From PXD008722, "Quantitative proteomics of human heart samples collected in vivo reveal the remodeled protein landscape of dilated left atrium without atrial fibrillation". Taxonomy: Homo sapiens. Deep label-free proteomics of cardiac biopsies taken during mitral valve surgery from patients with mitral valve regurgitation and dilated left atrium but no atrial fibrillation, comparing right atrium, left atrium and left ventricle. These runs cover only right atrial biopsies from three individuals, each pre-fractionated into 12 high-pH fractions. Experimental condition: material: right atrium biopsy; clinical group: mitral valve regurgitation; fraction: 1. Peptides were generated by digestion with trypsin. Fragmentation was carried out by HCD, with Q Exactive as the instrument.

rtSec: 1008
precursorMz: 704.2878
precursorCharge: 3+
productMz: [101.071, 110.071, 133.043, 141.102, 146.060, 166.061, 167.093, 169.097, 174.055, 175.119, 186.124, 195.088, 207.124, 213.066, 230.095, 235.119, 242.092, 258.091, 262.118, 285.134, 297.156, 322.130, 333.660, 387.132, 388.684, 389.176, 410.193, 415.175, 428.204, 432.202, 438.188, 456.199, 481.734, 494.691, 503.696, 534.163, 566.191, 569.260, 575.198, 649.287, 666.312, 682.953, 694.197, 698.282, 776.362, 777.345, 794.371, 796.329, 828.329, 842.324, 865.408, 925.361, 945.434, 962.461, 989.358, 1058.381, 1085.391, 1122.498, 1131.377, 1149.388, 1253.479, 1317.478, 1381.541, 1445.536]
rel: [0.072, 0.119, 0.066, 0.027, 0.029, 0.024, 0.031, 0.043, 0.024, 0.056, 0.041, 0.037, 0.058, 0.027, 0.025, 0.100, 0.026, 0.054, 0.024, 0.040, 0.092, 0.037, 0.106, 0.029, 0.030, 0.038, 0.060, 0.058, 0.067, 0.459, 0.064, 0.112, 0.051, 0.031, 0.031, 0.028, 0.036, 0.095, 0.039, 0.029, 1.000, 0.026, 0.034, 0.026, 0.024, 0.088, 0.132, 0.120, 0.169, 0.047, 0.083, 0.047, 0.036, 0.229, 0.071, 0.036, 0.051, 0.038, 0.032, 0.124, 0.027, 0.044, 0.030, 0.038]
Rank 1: AW[Trp->Kynurenin]GHPC[Carbamidomethyl]EM[Oxidation]C[Carbamidomethyl]PAQPHPC[Carbamidomethyl]R - 85%
Precursor error: +1.2 ppm
Share of listed intensity explained: 91%
Cleavages seen: 11 of 16
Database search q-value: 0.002
Protein match: Fibrillin-1 (FBN1, P35555)
Residues: 216-232
Species: Homo sapiens
Precursor neutral mass: 2109.842 Da
Fragment ions: 101.071: immonium Q; 110.071: immonium H; 133.043: immonium C(cam); 141.102: int PA-CO; 167.093: int GH-CO; 169.097: int PA; 175.119: y1; 195.088: int GH; 207.124: int HP-CO; 230.095: int PC[Carbamidomethyl]-CO; 235.119: int HP; 258.091: int PC[Carbamidomethyl]; 262.118: b2; 285.134: y4 2+; 297.156: int PAQ; 333.660: y5 2+; 387.132: int PC[Carbamidomethyl]E; 389.176: y6-NH3 2+; 415.175: y3-NH3; 428.204: a4; 432.202: y3; 438.188: b4-H2O; 456.199: b4; 481.734: y8 2+; 566.191: b9-H2O 2+; 569.260: y4; 575.198: b9 2+; 649.287: y5-NH3; 666.312: y5; 682.953: precursor-CH4SO 3+; 694.197: int PC[Carbamidomethyl]EM[Oxidation]C[Carbamidomethyl]; 698.282: precursor-H2O 3+; 777.345: y6-NH3; 794.371: y6; 796.329: y13-CH4SO 2+; 828.329: y13 2+; 842.324: b7; 865.408: y7; 925.361: y15 2+; 945.434: y8-NH3; 962.461: y8; 989.358: b8; 1085.391: b9-CH4SO; 1122.498: y9; 1131.377: b9-H2O; 1149.388: b9; 1253.479: b11-CH4SO; 1317.478: b11; 1381.541: y11-NH3; 1445.536: b12